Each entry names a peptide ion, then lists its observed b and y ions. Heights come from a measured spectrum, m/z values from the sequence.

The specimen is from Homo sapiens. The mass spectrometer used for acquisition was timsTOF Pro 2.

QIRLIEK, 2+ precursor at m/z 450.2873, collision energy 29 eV
398.251, 23.8% [b3]
502.324, 54.8% [y4]
511.335, 100.0% [b4]
624.419, 68.0% [b5]
753.462, 81.1% [b6]
771.509, 35.9% [y6]

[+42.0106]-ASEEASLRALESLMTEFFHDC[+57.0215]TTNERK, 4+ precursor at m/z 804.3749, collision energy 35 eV
330.130, 46.6% [b3]
443.717, 52.3% [b8²⁺]
454.716, 71.6% [y7²⁺]
459.172, 46.0% [b4]
479.235, 44.9% [b9²⁺]
530.209, 56.2% [b5]
580.759, 65.9% [y9²⁺]
600.299, 54.5% [b11²⁺]
617.241, 61.9% [b6]
643.815, 48.3% [b12²⁺]
647.347, 51.7% [y5]
654.294, 53.4% [y10²⁺]
700.357, 67.6% [b13²⁺]
727.828, 81.8% [y11²⁺]
792.349, 70.5% [y12²⁺]
816.401, 68.2% [b15²⁺]
842.873, 100.0% [y13²⁺]
886.427, 39.8% [b8]
908.393, 58.5% [y14²⁺]
908.425, 47.2% [y7]
957.464, 25.0% [b9]
1008.451, 39.8% [y16²⁺]
1023.452, 43.2% [y8]
1070.548, 6.2% [b10]
1072.972, 73.9% [y17²⁺]
1165.033, 47.2% [y19²⁺]
1199.590, 38.1% [b11]
1286.622, 60.2% [b12]
1399.706, 27.8% [b13]

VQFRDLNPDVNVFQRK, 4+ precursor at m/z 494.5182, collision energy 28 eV
375.203, 60.4% [b3]
431.272, 34.1% [y3]
445.764, 60.4% [y7²⁺]
503.277, 85.2% [y8²⁺]
543.272, 49.4% [b9²⁺]
551.804, 70.3% [y9²⁺]
578.341, 100.0% [y4]
608.825, 70.9% [y10²⁺]
646.331, 94.5% [b5]
649.828, 66.5% [b11²⁺]
665.367, 54.9% [y11²⁺]
677.409, 56.1% [y5]
699.362, 57.1% [b12²⁺]
759.415, 47.2% [b6]
772.896, 34.6% [b13²⁺]
791.452, 83.0% [y6]
873.458, 28.6% [b7]
874.466, 53.3% [y14²⁺]
890.521, 28.6% [y7]
1005.548, 87.9% [y8]
1085.537, 30.2% [b9]
1102.600, 19.2% [y9]

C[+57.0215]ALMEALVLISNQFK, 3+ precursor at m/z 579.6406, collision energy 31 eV
294.181, 66.0% [y2]
345.159, 42.6% [b3]
368.703, 67.0% [y6²⁺]
476.200, 47.3% [b4]
536.283, 59.0% [y4]
605.242, 53.7% [b5]
623.315, 52.1% [y5]
676.279, 58.0% [b6]
736.399, 73.4% [y6]
789.363, 100.0% [b7]
849.483, 81.9% [y7]
888.432, 28.7% [b8]
948.551, 39.9% [y8]
1001.516, 26.6% [b9]

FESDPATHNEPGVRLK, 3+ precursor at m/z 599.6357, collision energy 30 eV
277.118, 38.3% [b2]
335.224, 33.1% [y6²⁺]
364.150, 28.0% [b3]
443.190, 6.8% [b8²⁺]
479.177, 20.6% [b4]
525.296, 35.1% [y9²⁺]
564.733, 56.0% [b10²⁺]
575.820, 38.3% [y10²⁺]
611.339, 28.6% [y11²⁺]
659.865, 91.3% [y12²⁺]
669.441, 33.4% [y6]
717.378, 34.1% [y13²⁺]
748.315, 24.4% [b7]
760.894, 86.8% [y14²⁺]
798.483, 20.9% [y7]
825.416, 100.0% [y15²⁺]
825.897, 33.8% [b15²⁺]
912.526, 13.8% [y8]
1049.585, 19.9% [y9]
1128.459, 14.1% [b10]
1150.633, 29.3% [y10]

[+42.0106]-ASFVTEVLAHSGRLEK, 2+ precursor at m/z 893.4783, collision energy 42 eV
147.113, 6.4% [y1]
447.224, 44.7% [b4]
548.271, 56.0% [b5]
602.362, 44.7% [y5]
677.314, 74.5% [b6]
776.383, 14.2% [b7]
826.453, 100.0% [y7]
897.490, 31.9% [y8]
1010.574, 41.1% [y9]
1109.643, 58.2% [y10]
1238.685, 69.5% [y11]
1339.733, 59.6% [y12]

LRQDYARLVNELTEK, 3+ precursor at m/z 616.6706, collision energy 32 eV
377.203, 69.6% [y3]
490.287, 19.3% [y4]
513.278, 34.3% [b4]
615.341, 53.0% [b10²⁺]
619.330, 40.3% [y5]
668.367, 51.4% [y11²⁺]
676.341, 34.3% [b5]
679.862, 82.9% [b11²⁺]
733.373, 35.4% [y6]
736.404, 93.9% [b12²⁺]
747.378, 34.8% [b6]
786.928, 70.7% [b13²⁺]
789.910, 39.2% [y13²⁺]
832.441, 24.3% [y7]
851.450, 100.0% [b14²⁺]
945.525, 21.0% [y8]

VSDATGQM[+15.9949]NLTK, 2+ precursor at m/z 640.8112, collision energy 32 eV
302.135, 57.4% [b3]
373.172, 35.4% [b4]
474.219, 47.4% [b5]
475.287, 36.8% [y4]
622.323, 100.0% [y5]
750.381, 19.1% [y6]
806.335, 53.1% [b8]
807.403, 61.2% [y7]
908.451, 46.9% [y8]
920.378, 23.4% [b9]
979.488, 30.6% [y9]
1033.462, 30.2% [b10]
1094.515, 41.6% [y10]
1134.510, 12.0% [b11]
1181.547, 10.5% [y11]

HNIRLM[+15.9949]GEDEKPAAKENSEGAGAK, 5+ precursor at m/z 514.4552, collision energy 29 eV
521.294, 31.7% [b4]
532.273, 66.9% [y6]
541.756, 50.3% [b9²⁺]
615.310, 100.0% [y13²⁺]
733.348, 48.9% [y8]
862.390, 67.6% [y9]
1082.505, 15.8% [b9]

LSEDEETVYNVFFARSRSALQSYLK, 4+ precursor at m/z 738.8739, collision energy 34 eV
423.260, 92.5% [y3]
445.193, 100.0% [b4]
510.292, 88.7% [y4]
574.235, 28.6% [b5]
703.278, 54.9% [b6]
804.326, 58.6% [b7]
903.394, 97.8% [b8]
1075.081, 56.4% [y18²⁺]
1125.605, 32.3% [y19²⁺]
1190.126, 68.4% [y20²⁺]
1254.648, 79.0% [y21²⁺]
1347.146, 78.2% [b23²⁺]

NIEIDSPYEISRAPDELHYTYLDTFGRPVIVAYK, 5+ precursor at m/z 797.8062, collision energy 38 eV
228.134, 16.4% [b2]
310.176, 36.4% [y2]
357.177, 40.1% [b3]
381.213, 26.7% [y3]
470.261, 28.8% [b4]
473.298, 31.4% [y8²⁺]
593.366, 25.6% [y5]
625.866, 100.0% [y11²⁺]
739.922, 31.9% [y13²⁺]
769.373, 24.0% [b7]
789.487, 18.2% [y7]
821.454, 19.3% [y14²⁺]
850.910, 11.9% [b15²⁺]
871.977, 26.9% [y15²⁺]
932.436, 10.6% [b8]
953.509, 45.4% [y16²⁺]
1002.609, 13.7% [y9]
1022.039, 25.3% [y17²⁺]
1040.503, 25.1% [b18²⁺]
1078.581, 24.0% [y18²⁺]
1249.142, 19.3% [y21²⁺]
1261.595, 17.4% [b11]
1310.632, 22.4% [b22²⁺]
1585.786, 14.8% [b14]